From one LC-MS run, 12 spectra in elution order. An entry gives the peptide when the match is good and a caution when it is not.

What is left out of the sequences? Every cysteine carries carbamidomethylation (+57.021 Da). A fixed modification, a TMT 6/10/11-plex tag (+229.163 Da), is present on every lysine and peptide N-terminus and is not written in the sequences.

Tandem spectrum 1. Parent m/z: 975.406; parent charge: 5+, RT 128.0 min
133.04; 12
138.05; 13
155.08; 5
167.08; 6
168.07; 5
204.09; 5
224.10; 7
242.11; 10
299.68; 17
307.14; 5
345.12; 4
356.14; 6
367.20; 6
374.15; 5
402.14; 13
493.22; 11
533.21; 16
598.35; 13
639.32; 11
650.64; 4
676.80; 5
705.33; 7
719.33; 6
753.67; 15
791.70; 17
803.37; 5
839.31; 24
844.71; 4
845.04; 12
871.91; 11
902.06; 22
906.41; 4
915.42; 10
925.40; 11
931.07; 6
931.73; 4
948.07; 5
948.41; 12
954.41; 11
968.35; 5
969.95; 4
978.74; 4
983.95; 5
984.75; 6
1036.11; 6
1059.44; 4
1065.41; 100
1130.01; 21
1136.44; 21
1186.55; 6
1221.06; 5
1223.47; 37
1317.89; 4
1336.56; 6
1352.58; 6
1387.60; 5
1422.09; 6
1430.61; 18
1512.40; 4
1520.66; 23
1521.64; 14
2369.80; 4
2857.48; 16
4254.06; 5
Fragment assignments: 1065.41 [y9] | 1223.47 [y11] | 839.31 [y7] | 902.06 [b20+++] | 1130.01 [b16++] | 1136.44 [y10] | 299.68 [b3++] | 533.21 [y9++] | 753.67 [b16+++] | 402.14 [SCPG internal] | 598.35 [b3] | 133.04 [immonium C(cam)] | 845.04 [b18+++ iso1] | 493.22 [y4] | 639.32 [b8++] | 871.91 [b12++] | 242.11 [PGS internal] | 915.42 [b13++] | 224.10 [PGS-H2O internal] | 1352.58 [b20++] | 1336.56 [y12] | 719.33 [b9++] | 1186.55 [b17++] | 931.07 [b21+++] | 968.35 [y8] | 803.37 [b11++] | 155.08 [PG internal] | 983.95 [b14++] | 345.12 [SCP internal] | 906.41 [b13-H2O++] | 844.71 [b18+++]
Proposed peptide: RPDFCPFQCPAHSHYELCGDSCPGSCPSLSAPEGCESACR at M+1 (confidence 99%)

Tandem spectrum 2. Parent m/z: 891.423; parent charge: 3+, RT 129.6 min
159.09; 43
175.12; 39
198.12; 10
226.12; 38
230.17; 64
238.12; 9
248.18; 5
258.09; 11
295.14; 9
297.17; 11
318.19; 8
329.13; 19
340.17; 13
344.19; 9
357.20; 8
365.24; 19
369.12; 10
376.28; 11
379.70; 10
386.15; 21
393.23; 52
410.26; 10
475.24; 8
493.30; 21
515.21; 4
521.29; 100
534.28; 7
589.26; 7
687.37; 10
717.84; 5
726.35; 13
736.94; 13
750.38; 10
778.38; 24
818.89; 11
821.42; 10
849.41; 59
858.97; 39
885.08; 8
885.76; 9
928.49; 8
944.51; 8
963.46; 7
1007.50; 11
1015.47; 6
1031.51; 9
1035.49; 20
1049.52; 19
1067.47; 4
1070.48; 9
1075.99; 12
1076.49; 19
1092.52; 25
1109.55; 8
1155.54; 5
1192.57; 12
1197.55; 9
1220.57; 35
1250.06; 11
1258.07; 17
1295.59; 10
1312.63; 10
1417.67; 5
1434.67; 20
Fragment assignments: 521.29 [b2] | 230.17 [intact tag] | 849.41 [b5] | 393.23 [b1] | 159.09 [immonium W] | 175.12 [y1] | 226.12 [QP internal] | 1220.57 [b8] | 1092.52 [b7] | 778.38 [b4] | 386.15 [QPC internal] | 493.30 [a2] | 1035.49 [b6] | 1434.67 [y11-NH3] | 365.24 [a1] | 1049.52 [y8-NH3] | 1076.49 [y17++ iso1] | 329.13 [PCA internal] | 726.35 [y11++] | 1075.99 [y17++] | 1007.50 [a6] | 258.09 [PC internal] | 818.89 [y13++] | 750.38 [a4] | 821.42 [a5] | 198.12 [QP-CO internal] | 885.08 [prec-H2O+++] | 1067.47 [y17-NH3++] | 515.21 [PCAW internal]
Proposed peptide: YQPCAWGQPQCPQSIM(ox)YRR at M+1 (confidence 80%); YQPCAWGQPQCP(ox)QSIMYRR at M+1 (confidence 10%)
Positional isomers that this scan does not fully resolve.

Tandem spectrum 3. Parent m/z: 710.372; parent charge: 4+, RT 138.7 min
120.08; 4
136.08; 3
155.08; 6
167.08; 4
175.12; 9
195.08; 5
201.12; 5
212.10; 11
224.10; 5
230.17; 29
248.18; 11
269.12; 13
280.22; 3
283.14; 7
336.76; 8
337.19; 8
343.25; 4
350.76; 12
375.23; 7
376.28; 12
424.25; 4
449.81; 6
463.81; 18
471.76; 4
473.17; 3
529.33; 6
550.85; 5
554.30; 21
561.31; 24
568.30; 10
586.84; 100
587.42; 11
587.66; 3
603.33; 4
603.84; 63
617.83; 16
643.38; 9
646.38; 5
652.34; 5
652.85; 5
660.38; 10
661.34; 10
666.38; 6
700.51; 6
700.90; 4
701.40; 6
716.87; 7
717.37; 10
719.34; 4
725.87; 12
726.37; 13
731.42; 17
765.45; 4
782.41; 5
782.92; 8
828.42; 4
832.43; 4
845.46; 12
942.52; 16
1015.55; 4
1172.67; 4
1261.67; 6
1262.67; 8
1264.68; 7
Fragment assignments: 230.17 [intact tag] | 561.31 [y4] | 731.42 [y6] | 942.52 [y8] | 269.12 [GNP internal] | 726.37 [y13-NH3++] | 845.46 [y7] | 725.87 [y13-H2O++] | 660.38 [y5] | 175.12 [y1] | 283.14 [PNA internal] | 375.23 [y3] | 666.38 [b4] | 471.76 [y8++] | 424.25 [b2] | 765.45 [b5]
Proposed peptide: HGLEVSEMAVSELP(ox)GNPNAVWTVR at M+1 (confidence 60%); HGLEVSEM(ox)AVSELPGNPNAVWTVR at M+1 (confidence 30%)
Positional isomers that this scan does not fully resolve.

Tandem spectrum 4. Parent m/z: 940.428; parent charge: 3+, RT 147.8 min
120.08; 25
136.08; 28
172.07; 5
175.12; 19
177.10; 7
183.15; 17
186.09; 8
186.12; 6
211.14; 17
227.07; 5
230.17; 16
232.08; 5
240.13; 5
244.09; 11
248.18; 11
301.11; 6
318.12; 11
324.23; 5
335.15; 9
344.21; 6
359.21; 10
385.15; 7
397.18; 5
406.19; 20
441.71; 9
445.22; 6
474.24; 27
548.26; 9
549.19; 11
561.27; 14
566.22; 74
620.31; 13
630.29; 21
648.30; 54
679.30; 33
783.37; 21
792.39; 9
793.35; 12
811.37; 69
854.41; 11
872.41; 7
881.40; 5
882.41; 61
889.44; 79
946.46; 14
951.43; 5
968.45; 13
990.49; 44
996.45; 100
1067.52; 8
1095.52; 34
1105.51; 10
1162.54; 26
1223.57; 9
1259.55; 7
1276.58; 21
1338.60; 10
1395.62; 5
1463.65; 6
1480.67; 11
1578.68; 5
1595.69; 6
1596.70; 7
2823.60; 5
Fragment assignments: 996.45 [b7] | 889.44 [y7] | 566.22 [y4] | 811.37 [b5] | 882.41 [b6] | 648.30 [b4] | 990.49 [y8] | 1095.52 [b8] | 679.30 [y5] | 136.08 [immonium Y] | 474.24 [b2] | 1162.54 [y10] | 120.08 [immonium F] | 630.29 [b4-H2O] | 783.37 [a5] | 1276.58 [y11] | 406.19 [y3] | 175.12 [y1] | 183.15 [PL-CO internal] | 211.14 [PL internal] | 230.17 [intact tag] | 561.27 [b3] | 620.31 [a4] | 968.45 [a7] | 793.35 [b5-H2O] | 1480.67 [y13] | 244.09 [QD internal] | 549.19 [y4-NH3] | 854.41 [a6] | 318.12 [y2-NH3] | 1105.51 [y9] | 359.21 [b1] | 1338.60 [b10] | 792.39 [y6] | 335.15 [y2] | 1223.57 [b9] | 1067.52 [a8] | 186.09 [AN internal] | 1259.55 [y11-NH3] | 872.41 [y7-NH3] | 1596.70 [y14 iso1] | 1463.65 [y13-NH3] | 445.22 [y7++] | 1595.69 [y14] | 301.11 [QDG internal] | 1395.62 [b11] | 172.07 [NG internal] | 232.08 [CA internal] | 324.23 [PLI internal] | 1578.68 [y14-NH3]
Proposed peptide: EDSSYANVQDGFNGDTPLICACR at M+1 (confidence 99%)

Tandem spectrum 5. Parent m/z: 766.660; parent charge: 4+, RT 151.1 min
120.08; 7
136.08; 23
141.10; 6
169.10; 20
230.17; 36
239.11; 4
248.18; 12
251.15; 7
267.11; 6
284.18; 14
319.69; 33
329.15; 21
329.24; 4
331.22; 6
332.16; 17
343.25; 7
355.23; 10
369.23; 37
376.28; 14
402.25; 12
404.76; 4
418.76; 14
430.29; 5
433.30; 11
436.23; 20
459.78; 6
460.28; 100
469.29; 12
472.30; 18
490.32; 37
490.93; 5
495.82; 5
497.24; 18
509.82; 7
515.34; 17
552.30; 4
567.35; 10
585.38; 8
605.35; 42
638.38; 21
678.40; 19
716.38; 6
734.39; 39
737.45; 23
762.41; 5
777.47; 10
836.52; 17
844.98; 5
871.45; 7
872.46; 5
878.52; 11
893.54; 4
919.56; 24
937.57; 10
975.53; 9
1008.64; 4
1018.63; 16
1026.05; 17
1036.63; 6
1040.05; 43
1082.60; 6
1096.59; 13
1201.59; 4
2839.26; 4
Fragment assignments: 1040.05 [b17++] | 605.35 [y4] | 734.39 [y5] | 490.32 [y3] | 230.17 [intact tag] | 136.08 [immonium Y] | 436.23 [y6++] | 678.40 [b4] | 515.34 [b3] | 376.28 [y1] | 1096.59 [b18++] | 402.25 [b2] | 433.30 [y2] | 878.52 [b6] | 777.47 [b5] | 975.53 [b16++] | 120.08 [immonium F] | 871.45 [y6] | 716.38 [y5-H2O] | 331.22 [b1] | 844.98 [b13++]
Proposed peptide: TALYVTPLDRVTEFGGELHEDGGK at M+1 (confidence 99%)

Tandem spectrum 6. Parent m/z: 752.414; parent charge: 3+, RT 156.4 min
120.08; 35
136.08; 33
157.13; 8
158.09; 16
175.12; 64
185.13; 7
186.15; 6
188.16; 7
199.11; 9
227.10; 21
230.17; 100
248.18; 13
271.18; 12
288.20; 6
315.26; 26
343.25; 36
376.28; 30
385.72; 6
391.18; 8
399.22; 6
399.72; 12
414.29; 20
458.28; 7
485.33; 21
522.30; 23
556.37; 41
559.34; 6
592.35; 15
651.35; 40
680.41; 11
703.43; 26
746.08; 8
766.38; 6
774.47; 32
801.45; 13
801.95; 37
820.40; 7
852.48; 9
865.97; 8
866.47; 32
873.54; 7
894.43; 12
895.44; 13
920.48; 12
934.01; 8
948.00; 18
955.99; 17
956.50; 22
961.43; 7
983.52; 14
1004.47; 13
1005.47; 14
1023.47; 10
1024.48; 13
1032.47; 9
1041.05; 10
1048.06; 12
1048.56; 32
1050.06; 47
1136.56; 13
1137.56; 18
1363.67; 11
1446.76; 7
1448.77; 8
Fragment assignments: 230.17 [intact tag] | 175.12 [y1] | 556.37 [b4] | 651.35 [y5] | 801.95 [b13++ iso1] | 343.25 [b1] | 120.08 [immonium F] | 136.08 [immonium Y] | 774.47 [b6] | 866.47 [b14++ iso1] | 315.26 [a1] | 703.43 [b5] | 522.30 [y4] | 485.33 [b3] | 414.29 [b2] | 1137.56 [y9 iso1] | 158.09 [y1-NH3] | 1005.47 [y8-H2O] | 1136.56 [y9] | 895.44 [y7 iso1] | 801.45 [b13++] | 1024.48 [y8 iso1] | 894.43 [y7] | 271.18 [y2-NH3] | 1023.47 [y8] | 865.97 [b14++] | 157.13 [AL-CO internal] | 185.13 [AL internal] | 873.54 [b7] | 766.38 [y6] | 288.20 [y2]
Proposed peptide: LAAAFAVSRLEQDEYALR at M+3 (confidence 99%)

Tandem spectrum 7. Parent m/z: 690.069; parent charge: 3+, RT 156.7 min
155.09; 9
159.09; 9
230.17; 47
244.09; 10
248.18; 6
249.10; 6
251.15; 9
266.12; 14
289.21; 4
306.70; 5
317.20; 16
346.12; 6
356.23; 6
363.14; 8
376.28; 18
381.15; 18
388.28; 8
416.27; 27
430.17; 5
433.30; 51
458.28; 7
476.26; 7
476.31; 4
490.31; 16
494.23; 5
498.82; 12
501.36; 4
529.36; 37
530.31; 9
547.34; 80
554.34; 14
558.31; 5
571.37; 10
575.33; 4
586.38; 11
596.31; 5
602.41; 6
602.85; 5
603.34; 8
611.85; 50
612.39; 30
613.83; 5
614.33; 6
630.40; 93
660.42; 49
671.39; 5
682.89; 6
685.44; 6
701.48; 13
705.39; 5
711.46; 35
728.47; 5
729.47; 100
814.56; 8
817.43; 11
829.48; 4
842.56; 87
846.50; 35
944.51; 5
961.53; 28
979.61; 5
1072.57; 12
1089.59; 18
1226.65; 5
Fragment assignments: 729.47 [b5] | 630.40 [b4] | 842.56 [b6] | 547.34 [y3] | 433.30 [y2] | 611.85 [b9++] | 660.42 [y4] | 230.17 [intact tag] | 529.36 [b3] | 846.50 [y5] | 711.46 [b5-H2O] | 612.39 [b4-H2O] | 961.53 [y6] | 416.27 [b2] | 376.28 [y1] | 381.15 [HQD internal] | 1089.59 [y7] | 490.31 [b7++] | 317.20 [b1] | 554.34 [b8++] | 266.12 [HQ internal] | 701.48 [a5] | 1072.57 [y7-NH3] | 244.09 [QD internal] | 530.31 [y3-NH3] | 251.15 [LH internal] | 159.09 [immonium W] | 814.56 [a6] | 388.28 [a2] | 603.34 [b9-NH3++] | 602.41 [a4] | 614.33 [y8++ iso1] | 494.23 [LHQD internal] | 613.83 [y8++] | 602.85 [b9-H2O++] | 1226.65 [y8] | 979.61 [b7] | 430.17 [QDW internal] | 944.51 [y6-NH3] | 829.48 [y5-NH3] | 289.21 [a1] | 501.36 [a3]
Proposed peptide: SVLTVLHQDWLNGK (confidence 99%)

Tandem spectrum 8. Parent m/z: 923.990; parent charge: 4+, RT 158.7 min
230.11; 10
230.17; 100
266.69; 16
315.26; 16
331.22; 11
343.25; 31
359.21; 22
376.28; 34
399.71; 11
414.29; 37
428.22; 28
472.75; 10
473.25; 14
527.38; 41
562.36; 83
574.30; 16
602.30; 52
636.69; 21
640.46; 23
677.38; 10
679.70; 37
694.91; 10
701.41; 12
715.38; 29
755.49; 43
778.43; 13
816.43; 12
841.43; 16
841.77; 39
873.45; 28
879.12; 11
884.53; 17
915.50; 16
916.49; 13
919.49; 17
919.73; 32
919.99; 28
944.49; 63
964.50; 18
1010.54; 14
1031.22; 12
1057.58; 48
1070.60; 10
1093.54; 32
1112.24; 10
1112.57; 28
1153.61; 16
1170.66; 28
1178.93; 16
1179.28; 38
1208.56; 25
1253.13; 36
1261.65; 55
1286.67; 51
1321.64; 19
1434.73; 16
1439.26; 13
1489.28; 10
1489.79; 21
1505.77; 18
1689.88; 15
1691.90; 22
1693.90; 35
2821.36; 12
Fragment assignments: 230.17 [intact tag] | 944.49 [b7] | 1261.65 [y20++] | 602.30 [b3] | 1057.58 [b8] | 841.77 [y20+++ iso1] | 679.70 [y16+++] | 1253.13 [y20-NH3++] | 376.28 [y1] | 919.73 [prec-NH3++++ iso1] | 715.38 [b4] | 1170.66 [b9] | 873.45 [b6] | 919.99 [prec-NH3++++ iso2] | 359.21 [b1] | 1489.79 [y25++ iso1] | 636.69 [y15+++] | 919.49 [prec-NH3++++] | 841.43 [y20+++] | 266.69 [y2++] | 574.30 [a3] | 473.25 [b2] | 1010.54 [y16-NH3++] | 916.49 [a7] | 816.43 [b5] | 701.41 [y4-NH3] | 879.12 [y21+++] | 230.11 [TGA internal] | 694.91 [y11++] | 1489.28 [y25++]
Proposed peptide: ENEITGALLPCLDESRFENLGVSSLGERK at M+1 (confidence 99%)

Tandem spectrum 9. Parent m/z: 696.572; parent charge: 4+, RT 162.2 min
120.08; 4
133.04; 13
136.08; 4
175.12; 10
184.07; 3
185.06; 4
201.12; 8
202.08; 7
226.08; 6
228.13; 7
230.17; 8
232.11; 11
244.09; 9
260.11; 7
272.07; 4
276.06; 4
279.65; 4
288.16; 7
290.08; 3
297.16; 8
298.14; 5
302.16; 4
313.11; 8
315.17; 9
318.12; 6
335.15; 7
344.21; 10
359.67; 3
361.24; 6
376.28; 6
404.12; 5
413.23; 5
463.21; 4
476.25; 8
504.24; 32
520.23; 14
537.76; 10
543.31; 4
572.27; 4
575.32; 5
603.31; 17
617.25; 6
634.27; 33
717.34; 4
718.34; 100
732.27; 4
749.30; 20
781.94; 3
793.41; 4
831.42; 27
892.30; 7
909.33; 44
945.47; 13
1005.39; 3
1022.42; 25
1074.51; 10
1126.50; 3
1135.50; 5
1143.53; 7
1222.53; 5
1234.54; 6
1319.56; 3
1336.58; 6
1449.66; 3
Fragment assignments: 718.34 [b4] | 909.33 [y7] | 634.27 [y5] | 504.24 [b2] | 831.42 [b5] | 1022.42 [y8] | 749.30 [y6] | 603.31 [b3] | 520.23 [y4] | 133.04 [immonium C(cam)] | 945.47 [b6] | 232.11 [CV-CO internal] | 1074.51 [b7] | 344.21 [b1] | 175.12 [y1] | 315.17 [LNS internal] | 244.09 [NE internal] | 297.16 [LNS-H2O internal] | 230.17 [intact tag] | 201.12 [SL internal] | 476.25 [a2] | 228.13 [IN internal] | 892.30 [y7-NH3] | 335.15 [y2] | 260.11 [CV internal] | 202.08 [NS internal] | 226.08 [NE-H2O internal] | 617.25 [y5-NH3] | 318.12 [y2-NH3] | 1336.58 [y11] | 1234.54 [b8] | 1222.53 [y10] | 575.32 [a3] | 404.12 [NEC internal] | 1135.50 [y9] | 272.07 [EC-H2O internal] | 732.27 [y6-NH3] | 276.06 [CD internal] | 463.21 [y3] | 1005.39 [y8-NH3] | 290.08 [EC internal] | 1449.66 [y12] | 184.07 [NS-H2O internal] | 1319.56 [y11-NH3]
Proposed peptide: NCVDINECVLNSLLCDNGQCR at M+1 (confidence 99%)

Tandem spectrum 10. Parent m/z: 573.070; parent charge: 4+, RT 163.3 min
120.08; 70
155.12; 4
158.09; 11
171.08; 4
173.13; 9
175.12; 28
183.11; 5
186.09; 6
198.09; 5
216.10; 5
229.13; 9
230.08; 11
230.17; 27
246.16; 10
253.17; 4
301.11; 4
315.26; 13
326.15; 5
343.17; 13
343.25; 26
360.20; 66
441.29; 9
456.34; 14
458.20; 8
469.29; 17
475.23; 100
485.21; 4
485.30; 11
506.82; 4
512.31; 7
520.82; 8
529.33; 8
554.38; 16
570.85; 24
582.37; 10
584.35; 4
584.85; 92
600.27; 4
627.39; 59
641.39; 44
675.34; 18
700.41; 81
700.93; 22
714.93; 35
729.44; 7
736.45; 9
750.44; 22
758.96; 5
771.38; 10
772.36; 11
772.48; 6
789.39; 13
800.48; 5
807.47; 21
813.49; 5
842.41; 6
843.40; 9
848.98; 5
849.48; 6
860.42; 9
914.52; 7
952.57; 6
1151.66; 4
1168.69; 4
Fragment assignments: 475.23 [y4] | 584.85 [b8++] | 700.41 [b4] | 120.08 [immonium F] | 360.20 [y3] | 641.39 [b9++] | 714.93 [b10++] | 175.12 [y1] | 230.17 [intact tag] | 343.25 [b1] | 750.44 [b11++] | 807.47 [b12++] | 675.34 [y6] | 469.29 [LRAQ internal] | 456.34 [b2] | 343.17 [y3-NH3] | 789.39 [y7] | 315.26 [a1] | 772.36 [y7-NH3] | 158.09 [y1-NH3] | 485.30 [b6++] | 230.08 [DN internal] | 246.16 [y2] | 771.38 [y7-H2O] | 229.13 [y2-NH3] | 860.42 [y8] | 843.40 [y8-NH3] | 458.20 [y4-NH3] | 520.82 [b7++] | 512.31 [b7-NH3++] | 849.48 [b13-H2O++ iso1] | 186.09 [AN internal] | 842.41 [y8-H2O] | 952.57 [b6-NH3] | 848.98 [b13-H2O++] | 813.49 [b5] | 198.09 [NT-H2O internal] | 216.10 [NT internal] | 301.11 [DNA internal] | 1151.66 [b8-NH3] | 1168.69 [b8]
Proposed peptide: IIEDLRAQIFANTVDNAR at M+1 (confidence 99%)

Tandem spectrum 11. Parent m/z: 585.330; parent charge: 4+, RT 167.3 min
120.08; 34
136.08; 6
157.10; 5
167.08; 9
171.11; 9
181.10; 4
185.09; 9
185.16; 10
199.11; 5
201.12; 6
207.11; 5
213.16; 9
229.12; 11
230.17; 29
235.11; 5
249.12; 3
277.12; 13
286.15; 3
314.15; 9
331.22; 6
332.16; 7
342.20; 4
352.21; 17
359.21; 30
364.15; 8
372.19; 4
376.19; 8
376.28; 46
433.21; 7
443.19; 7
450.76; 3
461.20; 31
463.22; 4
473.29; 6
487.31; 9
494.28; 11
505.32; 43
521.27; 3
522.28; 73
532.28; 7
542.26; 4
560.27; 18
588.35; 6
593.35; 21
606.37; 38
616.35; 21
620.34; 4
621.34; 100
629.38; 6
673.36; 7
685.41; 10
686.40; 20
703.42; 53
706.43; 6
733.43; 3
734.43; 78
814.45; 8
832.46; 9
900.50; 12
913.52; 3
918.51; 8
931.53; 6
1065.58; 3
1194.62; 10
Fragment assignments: 621.34 [b3] | 734.43 [b4] | 522.28 [b2] | 703.42 [y4] | 376.28 [y1] | 505.32 [y2] | 606.37 [y3] | 120.08 [immonium F] | 461.20 [PSFE internal] | 359.21 [b1] | 230.17 [intact tag] | 593.35 [a3] | 686.40 [y4-H2O iso1] | 560.27 [PSFEV internal] | 352.21 [y4++] | 277.12 [FE internal] | 900.50 [b6-H2O] | 494.28 [a2] | 229.12 [EV internal] | 185.16 [VL-CO internal] | 685.41 [y4-H2O] | 1194.62 [b8] | 167.08 [PS-H2O internal] | 487.31 [y2-H2O] | 185.09 [PS internal] | 314.15 [PSF-H2O internal] | 832.46 [y5] | 213.16 [VL internal] | 171.11 [PT-CO internal] | 918.51 [b6] | 376.19 [FEV internal] | 364.15 [SFE internal] | 814.45 [y5-H2O] | 332.16 [PSF internal] | 673.36 [PSFEVI internal] | 588.35 [y3-H2O] | 331.22 [a1] | 931.53 [y6] | 136.08 [immonium Y] | 201.12 [EV-CO internal] | 706.43 [a4] | 199.11 [PT internal] | 235.11 [SF internal] | 157.10 [PS-CO internal] | 207.11 [SF-CO internal] | 342.20 [EVI internal] | 181.10 [PT-H2O internal] | 463.22 [SFEV internal] | 1065.58 [b7] | 249.12 [FE-CO internal] | 913.52 [y6-H2O]
Proposed peptide: EYVLPSFEVIVEPTEK at M+1 (confidence 99%)

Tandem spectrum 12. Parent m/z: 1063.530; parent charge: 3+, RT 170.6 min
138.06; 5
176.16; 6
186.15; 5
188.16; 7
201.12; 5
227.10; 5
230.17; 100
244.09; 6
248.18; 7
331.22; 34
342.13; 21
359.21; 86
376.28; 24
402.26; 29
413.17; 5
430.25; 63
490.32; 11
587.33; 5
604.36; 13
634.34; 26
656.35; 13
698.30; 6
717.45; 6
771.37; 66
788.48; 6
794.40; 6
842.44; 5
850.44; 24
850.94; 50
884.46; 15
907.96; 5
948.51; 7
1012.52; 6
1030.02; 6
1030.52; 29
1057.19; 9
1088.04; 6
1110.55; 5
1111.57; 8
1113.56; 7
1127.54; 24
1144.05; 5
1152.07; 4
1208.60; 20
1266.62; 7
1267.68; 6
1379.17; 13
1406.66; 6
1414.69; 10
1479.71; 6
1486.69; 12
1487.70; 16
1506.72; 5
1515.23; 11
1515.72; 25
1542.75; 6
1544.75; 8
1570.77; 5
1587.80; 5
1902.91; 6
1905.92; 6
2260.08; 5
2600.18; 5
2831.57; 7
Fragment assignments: 230.17 [intact tag] | 359.21 [b1] | 771.37 [b5] | 430.25 [b2] | 850.94 [y12++ iso1] | 331.22 [a1] | 402.26 [a2] | 1030.52 [y15++ iso1] | 634.34 [y8++] | 1127.54 [b8] | 850.44 [y12++] | 376.28 [y1] | 342.13 [PED internal] | 1487.70 [b11 iso1] | 884.46 [b6] | 604.36 [y3] | 656.35 [b4] | 1486.69 [b11] | 490.32 [y2] | 1111.57 [y7] | 948.51 [y6] | 244.09 [QD internal] | 1012.52 [b7] | 717.45 [y4] | 788.48 [y5] | 1030.02 [y15++] | 1267.68 [y8] | 698.30 [PEDIQD internal] | 413.17 [APED internal] | 587.33 [y3-NH3] | 907.96 [y13++] | 227.10 [PE internal]
Proposed peptide: EAPEDIQDLMDIFGDRYCALNNK at M+3 (confidence 99%)

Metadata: The sample derives from Homo sapiens. Proteogenomic study of lung adenocarcinoma in never-smokers lacking EGFR and ALK alterations, integrating genome, transcriptome and TMT-based proteome and phosphoproteome of tumors and adjacent normal tissue. Tumors were classified into proliferation, immune, angiogenesis and metabolism subgroups with distinct outcomes. Each run is one high-pH fraction of a TMT 10-plex set mixing several patients' samples. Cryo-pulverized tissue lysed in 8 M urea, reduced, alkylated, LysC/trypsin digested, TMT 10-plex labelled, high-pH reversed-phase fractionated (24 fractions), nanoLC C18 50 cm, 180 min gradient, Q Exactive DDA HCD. Sample details: material: lung tissue; clinical group: never-smoker lung adenocarcinoma without EGFR or ALK alteration; extract: tryptic peptides, high-pH reversed-phase fraction, global proteome; fraction: 10. Enzyme used for proteolysis: trypsin. These are HCD spectra acquired on Q Exactive.